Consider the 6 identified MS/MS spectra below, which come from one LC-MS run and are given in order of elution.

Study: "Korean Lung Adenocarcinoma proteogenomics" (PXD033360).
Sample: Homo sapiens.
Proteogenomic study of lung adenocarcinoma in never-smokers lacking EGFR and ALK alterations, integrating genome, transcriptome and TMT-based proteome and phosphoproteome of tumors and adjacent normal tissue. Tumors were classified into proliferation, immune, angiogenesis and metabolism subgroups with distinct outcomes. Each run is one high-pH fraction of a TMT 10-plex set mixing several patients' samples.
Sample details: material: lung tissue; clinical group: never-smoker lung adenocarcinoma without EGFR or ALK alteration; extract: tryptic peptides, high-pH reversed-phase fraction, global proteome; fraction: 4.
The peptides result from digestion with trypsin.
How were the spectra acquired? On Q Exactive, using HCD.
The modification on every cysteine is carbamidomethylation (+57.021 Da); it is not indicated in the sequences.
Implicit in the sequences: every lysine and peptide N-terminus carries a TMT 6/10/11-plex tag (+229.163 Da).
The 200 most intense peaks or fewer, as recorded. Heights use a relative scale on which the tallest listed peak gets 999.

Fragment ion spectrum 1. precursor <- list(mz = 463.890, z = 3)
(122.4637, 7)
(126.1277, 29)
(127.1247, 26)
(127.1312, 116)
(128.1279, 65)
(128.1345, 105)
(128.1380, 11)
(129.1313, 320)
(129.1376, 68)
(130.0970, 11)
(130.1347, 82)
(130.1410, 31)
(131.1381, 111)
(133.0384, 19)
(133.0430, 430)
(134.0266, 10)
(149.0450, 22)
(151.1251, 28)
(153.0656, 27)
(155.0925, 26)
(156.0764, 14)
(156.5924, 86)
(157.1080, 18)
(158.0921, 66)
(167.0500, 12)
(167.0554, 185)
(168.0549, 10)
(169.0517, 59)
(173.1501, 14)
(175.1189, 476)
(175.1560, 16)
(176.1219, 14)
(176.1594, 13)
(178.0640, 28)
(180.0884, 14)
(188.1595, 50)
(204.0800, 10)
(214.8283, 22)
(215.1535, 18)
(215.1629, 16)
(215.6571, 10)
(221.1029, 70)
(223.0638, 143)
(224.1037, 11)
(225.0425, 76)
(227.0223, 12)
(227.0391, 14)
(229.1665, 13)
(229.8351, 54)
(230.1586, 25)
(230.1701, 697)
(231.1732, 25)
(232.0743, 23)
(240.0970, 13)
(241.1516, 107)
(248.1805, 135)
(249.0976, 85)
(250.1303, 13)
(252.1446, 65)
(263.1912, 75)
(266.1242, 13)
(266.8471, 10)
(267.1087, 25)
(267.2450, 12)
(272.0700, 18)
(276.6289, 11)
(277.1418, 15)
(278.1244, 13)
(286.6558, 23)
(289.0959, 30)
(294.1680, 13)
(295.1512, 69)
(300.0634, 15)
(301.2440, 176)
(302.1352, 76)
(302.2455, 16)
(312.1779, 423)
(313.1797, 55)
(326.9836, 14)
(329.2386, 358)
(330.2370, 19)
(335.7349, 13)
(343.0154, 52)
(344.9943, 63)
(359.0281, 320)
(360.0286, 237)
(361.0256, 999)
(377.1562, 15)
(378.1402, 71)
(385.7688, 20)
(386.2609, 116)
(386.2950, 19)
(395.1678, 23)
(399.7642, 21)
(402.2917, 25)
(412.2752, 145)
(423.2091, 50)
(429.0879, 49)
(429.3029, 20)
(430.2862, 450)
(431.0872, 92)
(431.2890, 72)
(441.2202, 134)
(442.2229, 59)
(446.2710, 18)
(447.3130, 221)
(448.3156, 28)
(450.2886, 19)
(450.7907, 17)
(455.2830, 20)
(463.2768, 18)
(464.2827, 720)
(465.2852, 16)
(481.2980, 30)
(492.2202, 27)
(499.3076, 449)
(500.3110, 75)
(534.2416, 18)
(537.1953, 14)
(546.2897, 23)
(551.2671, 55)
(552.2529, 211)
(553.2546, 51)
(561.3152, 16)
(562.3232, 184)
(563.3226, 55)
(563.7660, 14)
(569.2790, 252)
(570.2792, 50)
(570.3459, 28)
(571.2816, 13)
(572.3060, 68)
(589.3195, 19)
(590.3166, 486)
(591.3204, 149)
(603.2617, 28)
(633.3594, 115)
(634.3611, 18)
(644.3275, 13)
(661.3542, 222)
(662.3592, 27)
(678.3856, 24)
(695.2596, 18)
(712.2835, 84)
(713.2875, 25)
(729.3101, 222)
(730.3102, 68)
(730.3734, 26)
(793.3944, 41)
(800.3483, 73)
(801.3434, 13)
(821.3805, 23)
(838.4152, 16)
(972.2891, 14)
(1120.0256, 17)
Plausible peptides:
  VTCACQEHR, very strong, 99%
Monoisotopic mass: 1388.6492 Da; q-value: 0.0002; Protein's organism: Homo sapiens
Fragment matches:
175.1189  y1
312.1779  y2
156.5924  y2^2+
441.2202  y3
569.2790  y4
729.3101  y5
800.3483  y6
329.2386  b1
430.2862  b2
590.3166  b3
661.3542  b4
821.3805  b5
157.1080  y1-18
158.0921  y1-17
294.1680  y2-18
295.1512  y2-17
423.2091  y3-18
551.2671  y4-18
552.2529  y4-17
276.6289  y4-17^2+
712.2835  y5-17
412.2752  b2-18
572.3060  b3-18
301.2440  a1
402.2917  a2
562.3232  a3
633.3594  a4
793.3944  a5
204.0800  CA-28 internal
232.0743  CA internal
249.0976  EH-18 internal
267.1087  EH internal
289.0959  CQ internal
377.1562  QEH-18 internal
395.1678  QEH internal
133.0430  Imm-C(cam)
230.1701  cleaved tag
126.1277  reporter ion
127.1247  reporter ion
127.1312  reporter ion
128.1279  reporter ion
128.1345  reporter ion
128.1380  reporter ion
129.1313  reporter ion
129.1376  reporter ion
130.1347  reporter ion
130.1410  reporter ion
131.1381  reporter ion
176.1219  y1 M+1
231.1732  cleaved tag M+1
302.2455  a1 M+1
313.1797  y2 M+1
431.2890  b2 M+1
442.2229  y3 M+1
553.2546  y4-17 M+1
563.3226  a3 M+1
570.2792  y4 M+1
571.2816  y4 M+2
591.3204  b3 M+1
634.3611  a4 M+1
662.3592  b4 M+1
713.2875  y5-17 M+1
730.3102  y5 M+1

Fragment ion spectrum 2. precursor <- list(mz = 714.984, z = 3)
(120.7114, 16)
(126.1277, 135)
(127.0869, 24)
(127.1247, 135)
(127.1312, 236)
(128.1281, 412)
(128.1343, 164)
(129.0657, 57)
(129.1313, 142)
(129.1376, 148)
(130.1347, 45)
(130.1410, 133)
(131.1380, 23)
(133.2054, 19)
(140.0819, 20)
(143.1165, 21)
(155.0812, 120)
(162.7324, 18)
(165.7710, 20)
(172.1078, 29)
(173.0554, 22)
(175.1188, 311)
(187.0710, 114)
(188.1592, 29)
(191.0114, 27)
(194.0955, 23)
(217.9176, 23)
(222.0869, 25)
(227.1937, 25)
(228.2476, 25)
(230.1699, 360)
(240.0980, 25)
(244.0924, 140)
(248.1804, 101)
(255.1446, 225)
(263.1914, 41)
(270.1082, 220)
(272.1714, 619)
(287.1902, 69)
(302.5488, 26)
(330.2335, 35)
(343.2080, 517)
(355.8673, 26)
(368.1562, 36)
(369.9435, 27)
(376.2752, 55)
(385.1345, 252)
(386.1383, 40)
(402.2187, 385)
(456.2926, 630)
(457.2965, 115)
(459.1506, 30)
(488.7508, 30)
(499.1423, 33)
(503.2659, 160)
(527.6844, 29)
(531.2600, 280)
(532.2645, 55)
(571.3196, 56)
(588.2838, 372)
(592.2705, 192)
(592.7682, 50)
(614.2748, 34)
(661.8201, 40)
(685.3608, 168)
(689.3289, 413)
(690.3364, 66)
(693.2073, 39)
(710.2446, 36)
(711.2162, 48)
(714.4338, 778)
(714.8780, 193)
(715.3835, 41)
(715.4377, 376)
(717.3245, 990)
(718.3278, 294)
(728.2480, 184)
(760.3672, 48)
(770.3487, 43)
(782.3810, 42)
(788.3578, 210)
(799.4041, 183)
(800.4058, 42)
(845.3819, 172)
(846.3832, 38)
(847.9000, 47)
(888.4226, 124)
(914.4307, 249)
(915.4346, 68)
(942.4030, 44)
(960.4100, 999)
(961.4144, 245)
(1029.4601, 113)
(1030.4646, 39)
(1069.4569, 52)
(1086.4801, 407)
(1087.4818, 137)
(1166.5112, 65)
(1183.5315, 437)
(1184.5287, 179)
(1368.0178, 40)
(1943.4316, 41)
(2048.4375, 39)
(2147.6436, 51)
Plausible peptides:
  GDEGEAGDPGDDNNDIAPR, very strong, 99%
Monoisotopic mass: 2141.9300 Da; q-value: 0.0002; Protein's organism: Homo sapiens
Fragment matches:
175.1188  y1
272.1714  y2
343.2080  y3
172.1078  y3^2+
456.2926  y4
571.3196  y5
685.3608  y6
799.4041  y7
914.4307  y8
1029.4601  y9
1086.4801  y10
1183.5315  y11
592.2705  y11^2+
287.1902  b1
402.2187  b2
531.2600  b3
588.2838  b4
717.3245  b5
788.3578  b6
845.3819  b7
960.4100  b8
255.1446  y2-17
782.3810  y7-17
1069.4569  y10-17
1166.5112  y11-17
770.3487  b6-18
942.4030  b8-18
503.2659  a3
689.3289  a5
760.3672  a6
127.0869  PG-28 internal
129.0657  AG internal
155.0812  PG internal
173.0554  GD internal
187.0710  EG internal
244.0924  AGD internal
270.1082  GDP internal
385.1345  DPGD internal
230.1699  cleaved tag
126.1277  reporter ion
127.1247  reporter ion
127.1312  reporter ion
128.1281  reporter ion
128.1343  reporter ion
129.1313  reporter ion
129.1376  reporter ion
130.1347  reporter ion
130.1410  reporter ion
131.1380  reporter ion
386.1383  DPGD internal M+1
457.2965  y4 M+1
532.2645  b3 M+1
592.7682  y11^2+ M+1
690.3364  a5 M+1
718.3278  b5 M+1
800.4058  y7 M+1
846.3832  b7 M+1
915.4346  y8 M+1
961.4144  b8 M+1
1030.4646  y9 M+1
1087.4818  y10 M+1
1184.5287  y11 M+1

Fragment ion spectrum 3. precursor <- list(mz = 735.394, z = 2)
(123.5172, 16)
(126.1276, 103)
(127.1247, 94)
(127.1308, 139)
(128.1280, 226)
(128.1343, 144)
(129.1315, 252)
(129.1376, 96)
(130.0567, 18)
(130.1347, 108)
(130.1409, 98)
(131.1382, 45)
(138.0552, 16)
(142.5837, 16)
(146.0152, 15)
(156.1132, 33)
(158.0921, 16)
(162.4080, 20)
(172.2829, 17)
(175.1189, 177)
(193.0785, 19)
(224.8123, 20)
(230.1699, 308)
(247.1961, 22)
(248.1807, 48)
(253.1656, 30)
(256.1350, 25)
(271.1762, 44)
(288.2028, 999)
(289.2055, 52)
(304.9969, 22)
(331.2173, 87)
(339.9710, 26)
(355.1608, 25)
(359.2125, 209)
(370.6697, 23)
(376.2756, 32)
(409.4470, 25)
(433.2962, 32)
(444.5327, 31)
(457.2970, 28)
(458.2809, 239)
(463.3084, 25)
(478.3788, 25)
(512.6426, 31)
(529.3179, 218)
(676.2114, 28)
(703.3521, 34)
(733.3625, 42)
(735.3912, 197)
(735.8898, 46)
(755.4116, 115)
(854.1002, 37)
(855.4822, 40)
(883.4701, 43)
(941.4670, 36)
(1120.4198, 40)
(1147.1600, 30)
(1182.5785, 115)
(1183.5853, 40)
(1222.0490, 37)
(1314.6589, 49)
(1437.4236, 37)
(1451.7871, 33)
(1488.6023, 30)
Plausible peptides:
  EVAPEQPSDLR, very strong, 99%
Monoisotopic mass: 1468.7725 Da; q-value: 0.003; Protein's organism: Homo sapiens
Fragment matches:
175.1189  y1
288.2028  y2
941.4670  y8
359.2125  b1
458.2809  b2
529.3179  b3
755.4116  b5
883.4701  b6
1182.5785  b9
158.0921  y1-17
271.1762  y2-17
331.2173  a1
855.4822  a6
735.3912  precursor^2+
355.1608  PEQ internal
230.1699  cleaved tag
126.1276  reporter ion
127.1247  reporter ion
127.1308  reporter ion
128.1280  reporter ion
128.1343  reporter ion
129.1315  reporter ion
129.1376  reporter ion
130.1347  reporter ion
130.1409  reporter ion
131.1382  reporter ion
289.2055  y2 M+1
735.8898  precursor^2+ M+1
1183.5853  b9 M+1

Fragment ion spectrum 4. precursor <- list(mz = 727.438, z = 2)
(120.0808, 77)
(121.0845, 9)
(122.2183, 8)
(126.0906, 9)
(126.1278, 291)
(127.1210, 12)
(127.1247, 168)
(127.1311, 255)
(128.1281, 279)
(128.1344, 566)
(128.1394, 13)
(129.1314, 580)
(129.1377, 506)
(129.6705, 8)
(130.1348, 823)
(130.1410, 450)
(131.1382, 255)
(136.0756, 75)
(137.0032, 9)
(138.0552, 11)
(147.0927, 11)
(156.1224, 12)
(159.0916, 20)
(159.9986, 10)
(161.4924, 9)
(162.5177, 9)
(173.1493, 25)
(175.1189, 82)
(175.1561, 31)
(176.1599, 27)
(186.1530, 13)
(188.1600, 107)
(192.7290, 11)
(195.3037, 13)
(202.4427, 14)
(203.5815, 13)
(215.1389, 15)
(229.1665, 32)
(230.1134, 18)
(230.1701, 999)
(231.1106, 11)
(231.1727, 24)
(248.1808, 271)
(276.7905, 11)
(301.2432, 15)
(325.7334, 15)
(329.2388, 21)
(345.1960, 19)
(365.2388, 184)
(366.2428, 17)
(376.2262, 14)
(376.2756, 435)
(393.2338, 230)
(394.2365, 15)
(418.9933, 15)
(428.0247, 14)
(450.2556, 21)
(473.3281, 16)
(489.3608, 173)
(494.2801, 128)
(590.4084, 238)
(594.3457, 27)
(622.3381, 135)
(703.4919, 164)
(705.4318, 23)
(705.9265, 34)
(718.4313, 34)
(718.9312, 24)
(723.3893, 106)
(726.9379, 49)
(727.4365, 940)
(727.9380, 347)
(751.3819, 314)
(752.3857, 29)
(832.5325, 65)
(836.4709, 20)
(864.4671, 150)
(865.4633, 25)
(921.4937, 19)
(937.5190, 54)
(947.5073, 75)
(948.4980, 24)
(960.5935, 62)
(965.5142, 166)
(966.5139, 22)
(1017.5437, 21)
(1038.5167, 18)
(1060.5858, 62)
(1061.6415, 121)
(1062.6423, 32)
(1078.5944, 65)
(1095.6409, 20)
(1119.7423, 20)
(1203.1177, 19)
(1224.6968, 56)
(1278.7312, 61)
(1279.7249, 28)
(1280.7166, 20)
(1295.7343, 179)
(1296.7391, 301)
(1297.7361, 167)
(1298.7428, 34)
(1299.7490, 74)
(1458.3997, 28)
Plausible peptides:
  YTQELTLK, very strong, 99%
Monoisotopic mass: 1452.8594 Da; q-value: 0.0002; Protein's organism: Homo sapiens
Fragment matches:
376.2756  y1
489.3608  y2
590.4084  y3
703.4919  y4
832.5325  y5
960.5935  y6
1061.6415  y7
393.2338  b1
494.2801  b2
622.3381  b3
751.3819  b4
864.4671  b5
965.5142  b6
1078.5944  b7
947.5073  b6-18
1060.5858  b7-18
365.2388  a1
594.3457  a3
723.3893  a4
836.4709  a5
937.5190  a6
718.4313  precursor-18^2+
727.4365  precursor^2+
215.1389  LT internal
230.1134  TQ internal
136.0756  Imm-Y
230.1701  cleaved tag
126.1278  reporter ion
127.1210  reporter ion
127.1247  reporter ion
127.1311  reporter ion
128.1281  reporter ion
128.1344  reporter ion
128.1394  reporter ion
129.1314  reporter ion
129.1377  reporter ion
130.1348  reporter ion
130.1410  reporter ion
131.1382  reporter ion
231.1727  cleaved tag M+1
366.2428  a1 M+1
394.2365  b1 M+1
718.9312  precursor-18^2+ M+1
727.9380  precursor^2+ M+1
752.3857  b4 M+1
865.4633  b5 M+1
966.5139  b6 M+1
1062.6423  y7 M+1

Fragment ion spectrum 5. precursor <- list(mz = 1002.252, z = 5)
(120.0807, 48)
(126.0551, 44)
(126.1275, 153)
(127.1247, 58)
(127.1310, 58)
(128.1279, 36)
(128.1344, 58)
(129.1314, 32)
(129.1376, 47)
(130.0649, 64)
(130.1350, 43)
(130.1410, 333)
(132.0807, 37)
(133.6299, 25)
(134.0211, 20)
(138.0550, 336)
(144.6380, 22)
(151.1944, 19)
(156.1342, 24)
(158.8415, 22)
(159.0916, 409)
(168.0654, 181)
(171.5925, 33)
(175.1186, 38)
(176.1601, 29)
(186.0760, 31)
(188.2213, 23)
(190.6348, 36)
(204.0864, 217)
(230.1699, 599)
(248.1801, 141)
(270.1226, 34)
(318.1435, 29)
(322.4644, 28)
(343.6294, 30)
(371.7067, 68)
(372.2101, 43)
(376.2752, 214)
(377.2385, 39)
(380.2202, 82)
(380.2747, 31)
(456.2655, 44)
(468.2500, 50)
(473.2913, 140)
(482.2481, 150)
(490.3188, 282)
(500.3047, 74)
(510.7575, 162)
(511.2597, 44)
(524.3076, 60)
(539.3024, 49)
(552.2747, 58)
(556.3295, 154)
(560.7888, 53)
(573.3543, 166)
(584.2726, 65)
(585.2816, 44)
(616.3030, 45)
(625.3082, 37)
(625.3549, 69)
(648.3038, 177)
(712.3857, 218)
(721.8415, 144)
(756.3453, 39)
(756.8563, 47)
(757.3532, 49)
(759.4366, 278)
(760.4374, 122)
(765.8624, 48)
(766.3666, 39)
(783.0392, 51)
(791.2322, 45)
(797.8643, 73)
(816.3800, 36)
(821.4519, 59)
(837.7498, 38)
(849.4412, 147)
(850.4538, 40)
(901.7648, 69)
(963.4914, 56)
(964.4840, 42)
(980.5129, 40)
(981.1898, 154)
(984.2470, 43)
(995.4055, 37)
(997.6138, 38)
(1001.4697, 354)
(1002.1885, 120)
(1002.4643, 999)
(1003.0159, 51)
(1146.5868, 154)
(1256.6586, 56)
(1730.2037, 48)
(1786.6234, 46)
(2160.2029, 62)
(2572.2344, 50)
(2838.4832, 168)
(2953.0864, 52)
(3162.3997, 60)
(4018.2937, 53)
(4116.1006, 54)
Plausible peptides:
  FFTSHNGM[Oxidation]QFSTWDNDNDKFEGNCAEQDGSGWWM[Oxidation]NK, strong, 85%
Monoisotopic mass: 5006.2004 Da; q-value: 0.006; Protein's organism: Homo sapiens
Fragment matches:
376.2752  y1
490.3188  y2
377.2385  b1
524.3076  b2
625.3549  b3
712.3857  b4
849.4412  b5
963.4914  b6
482.2481  b6^2+
510.7575  b7^2+
584.2726  b8^2+
648.3038  b9^2+
721.8415  b10^2+
473.2913  y2-17
573.3543  y3-64
759.4366  y4-64
1146.5868  y8-64
756.3453  b11-18^2+
821.4519  a5
120.0807  Imm-F
159.0916  Imm-W
230.1699  cleaved tag
126.1275  reporter ion
127.1247  reporter ion
127.1310  reporter ion
128.1279  reporter ion
128.1344  reporter ion
129.1314  reporter ion
129.1376  reporter ion
130.1350  reporter ion
130.1410  reporter ion
511.2597  b7^2+ M+1
760.4374  y4-64 M+1

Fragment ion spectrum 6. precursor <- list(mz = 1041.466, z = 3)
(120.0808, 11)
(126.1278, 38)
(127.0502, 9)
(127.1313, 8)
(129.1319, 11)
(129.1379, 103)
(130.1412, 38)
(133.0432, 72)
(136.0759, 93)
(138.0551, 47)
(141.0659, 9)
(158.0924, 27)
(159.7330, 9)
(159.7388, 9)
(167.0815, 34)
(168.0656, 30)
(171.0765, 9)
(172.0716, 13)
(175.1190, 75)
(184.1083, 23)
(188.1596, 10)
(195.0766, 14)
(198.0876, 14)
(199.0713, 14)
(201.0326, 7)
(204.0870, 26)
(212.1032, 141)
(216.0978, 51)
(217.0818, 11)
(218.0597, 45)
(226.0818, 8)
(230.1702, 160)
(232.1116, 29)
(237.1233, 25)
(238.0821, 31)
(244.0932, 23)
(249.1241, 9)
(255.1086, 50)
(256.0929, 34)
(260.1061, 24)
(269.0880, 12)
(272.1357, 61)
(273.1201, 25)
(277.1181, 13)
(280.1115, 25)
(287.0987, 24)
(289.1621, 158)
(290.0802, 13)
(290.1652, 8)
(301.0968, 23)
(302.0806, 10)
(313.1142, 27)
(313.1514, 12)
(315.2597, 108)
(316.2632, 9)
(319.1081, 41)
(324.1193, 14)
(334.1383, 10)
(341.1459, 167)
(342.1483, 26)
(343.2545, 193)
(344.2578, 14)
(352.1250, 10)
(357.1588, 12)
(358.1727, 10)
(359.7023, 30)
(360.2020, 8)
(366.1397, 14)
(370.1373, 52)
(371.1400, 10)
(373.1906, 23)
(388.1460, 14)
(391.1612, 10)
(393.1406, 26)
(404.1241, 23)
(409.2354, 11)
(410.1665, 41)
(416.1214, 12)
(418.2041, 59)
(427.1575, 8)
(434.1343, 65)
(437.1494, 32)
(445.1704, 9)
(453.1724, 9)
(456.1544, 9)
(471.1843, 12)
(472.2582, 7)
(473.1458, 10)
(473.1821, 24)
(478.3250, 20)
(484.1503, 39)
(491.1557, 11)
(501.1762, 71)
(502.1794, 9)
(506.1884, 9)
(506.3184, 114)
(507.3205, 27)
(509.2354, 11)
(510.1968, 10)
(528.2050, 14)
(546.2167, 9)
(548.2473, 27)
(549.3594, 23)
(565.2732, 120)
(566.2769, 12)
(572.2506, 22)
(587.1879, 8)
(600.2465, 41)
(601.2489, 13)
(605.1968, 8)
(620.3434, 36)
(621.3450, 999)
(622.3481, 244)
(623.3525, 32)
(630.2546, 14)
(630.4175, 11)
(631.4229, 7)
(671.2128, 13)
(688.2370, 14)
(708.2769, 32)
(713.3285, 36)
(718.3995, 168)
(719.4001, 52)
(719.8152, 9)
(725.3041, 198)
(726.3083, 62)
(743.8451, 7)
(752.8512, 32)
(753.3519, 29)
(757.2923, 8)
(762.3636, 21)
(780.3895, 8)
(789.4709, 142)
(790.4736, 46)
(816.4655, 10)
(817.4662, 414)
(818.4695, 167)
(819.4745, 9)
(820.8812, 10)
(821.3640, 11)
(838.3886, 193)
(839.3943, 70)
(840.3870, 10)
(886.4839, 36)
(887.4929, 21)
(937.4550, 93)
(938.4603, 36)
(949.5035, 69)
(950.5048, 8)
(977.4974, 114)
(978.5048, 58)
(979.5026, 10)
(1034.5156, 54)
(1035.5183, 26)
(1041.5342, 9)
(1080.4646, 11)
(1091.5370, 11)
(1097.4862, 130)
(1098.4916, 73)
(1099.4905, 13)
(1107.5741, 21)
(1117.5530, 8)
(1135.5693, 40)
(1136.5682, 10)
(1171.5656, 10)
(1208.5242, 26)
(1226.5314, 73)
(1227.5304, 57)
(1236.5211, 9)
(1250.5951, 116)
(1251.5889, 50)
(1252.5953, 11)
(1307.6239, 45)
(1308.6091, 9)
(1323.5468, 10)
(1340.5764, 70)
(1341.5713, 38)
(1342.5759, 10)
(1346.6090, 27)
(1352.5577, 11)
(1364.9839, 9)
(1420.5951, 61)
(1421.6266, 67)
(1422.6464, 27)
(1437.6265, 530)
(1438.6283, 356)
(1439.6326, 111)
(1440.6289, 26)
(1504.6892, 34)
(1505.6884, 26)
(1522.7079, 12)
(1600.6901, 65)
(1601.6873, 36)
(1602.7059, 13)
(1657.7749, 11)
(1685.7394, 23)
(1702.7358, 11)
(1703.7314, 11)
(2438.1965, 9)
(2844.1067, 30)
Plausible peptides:
  IYDPVCGTDGNTYPNECVLCFENR, very strong, 99%
Monoisotopic mass: 3121.3782 Da; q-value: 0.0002; Protein's organism: Homo sapiens
Fragment matches:
175.1190  y1
289.1621  y2
418.2041  y3
565.2732  y4
725.3041  y5
838.3886  y6
937.4550  y7
1097.4862  y8
1226.5314  y9
1340.5764  y10
1437.6265  y11
1600.6901  y12
343.2545  b1
506.3184  b2
621.3450  b3
718.3995  b4
817.4662  b5
977.4974  b6
1034.5156  b7
1135.5693  b8
1250.5951  b9
1307.6239  b10
1522.7079  b12
158.0924  y1-17
272.1357  y2-17
548.2473  y4-17
708.2769  y5-17
821.3640  y6-17
1080.4646  y8-17
1208.5242  y9-18
1323.5468  y10-17
1420.5951  y11-17
1117.5530  b8-18
1504.6892  b12-18
315.2597  a1
478.3250  a2
789.4709  a5
949.5035  a6
1107.5741  a8
172.0716  GN internal
184.1083  PN-28 internal
198.0876  NT-18 internal
199.0713  TD-18 internal
212.1032  PN internal
216.0978  NT internal
217.0818  TD internal
218.0597  CG internal
226.0818  NE-18 internal
232.1116  VC-28 internal
244.0932  NE internal
249.1241  FE-28 internal
255.1086  GNT-18 internal
260.1061  VC internal
273.1201  GNT internal
277.1181  FE internal
287.0987  DGN internal
290.0802  EC internal
301.0968  CGT-18 internal
319.1081  CGT internal
341.1459  PNE internal
357.1588  PVC internal
373.1906  CVL internal
388.1460  TDGN internal
391.1612  FEN internal
404.1241  NEC internal
434.1343  CGTD internal
437.1494  CFE internal
501.1762  PNEC internal
600.2465  PNECV internal
630.2546  PVCGTD internal
713.3285  PNECVL internal
120.0808  Imm-F
133.0432  Imm-C(cam)
136.0759  Imm-Y
230.1702  cleaved tag
126.1278  reporter ion
127.1313  reporter ion
129.1319  reporter ion
129.1379  reporter ion
130.1412  reporter ion
290.1652  y2 M+1
316.2632  a1 M+1
342.1483  PNE internal M+1
344.2578  b1 M+1
502.1794  PNEC internal M+1
507.3205  b2 M+1
566.2769  y4 M+1
601.2489  PNECV internal M+1
622.3481  b3 M+1
623.3525  b3 M+2
719.4001  b4 M+1
726.3083  y5 M+1
790.4736  a5 M+1
818.4695  b5 M+1
819.4745  b5 M+2
839.3943  y6 M+1
938.4603  y7 M+1
950.5048  a6 M+1
978.5048  b6 M+1
979.5026  b6 M+2
1035.5183  b7 M+1
1098.4916  y8 M+1
1099.4905  y8 M+2
1136.5682  b8 M+1
1227.5304  y9 M+1
1251.5889  b9 M+1
1252.5953  b9 M+2
1341.5713  y10 M+1
1342.5759  y10 M+2
1438.6283  y11 M+1
1439.6326  y11 M+2
1440.6289  y11 M+3
1505.6884  b12-18 M+1
1601.6873  y12 M+1